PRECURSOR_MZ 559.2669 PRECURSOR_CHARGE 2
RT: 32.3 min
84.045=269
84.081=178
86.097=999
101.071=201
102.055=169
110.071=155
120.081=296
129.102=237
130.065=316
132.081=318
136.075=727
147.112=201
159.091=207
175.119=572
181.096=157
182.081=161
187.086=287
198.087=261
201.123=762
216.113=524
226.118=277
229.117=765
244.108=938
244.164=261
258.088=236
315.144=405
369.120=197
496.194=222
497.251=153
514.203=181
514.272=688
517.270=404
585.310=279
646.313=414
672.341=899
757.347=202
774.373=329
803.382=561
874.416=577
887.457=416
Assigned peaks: 175.119 = y1 | 514.272 = y5 | 585.310 = y6 | 672.341 = y7 | 803.382 = y8 | 874.416 = y9 | 244.108 = b2 | 315.144 = b3 | 497.251 = y5-NH3 | 216.113 = a2 | 226.118 = internal APG | 159.091 = imm W
Call: GWAMSAPGNAR (secure)
Elemental formula: C47H72N16O14S; Monoisotopic mass: 1116.5135 Da; Backbone bonds with an ion: 6 of 10; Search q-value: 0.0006; Protein: Scavenger receptor cysteine-rich domain-containing protein DMBT1 (DMBT1, Q9UGM3); Protein's organism: Homo sapiens; Cleavage: one end was not made by the enzyme

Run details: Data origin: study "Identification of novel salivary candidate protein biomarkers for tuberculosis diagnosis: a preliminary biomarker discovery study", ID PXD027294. The sample under study is from Homo sapiens. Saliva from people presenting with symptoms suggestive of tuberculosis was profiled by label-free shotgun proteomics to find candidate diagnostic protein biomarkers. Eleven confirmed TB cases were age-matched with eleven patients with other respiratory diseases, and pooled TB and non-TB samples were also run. Recorded for this sample: material: saliva. Digest: trypsin. Spectra from Q Exactive, fragmentation method HCD.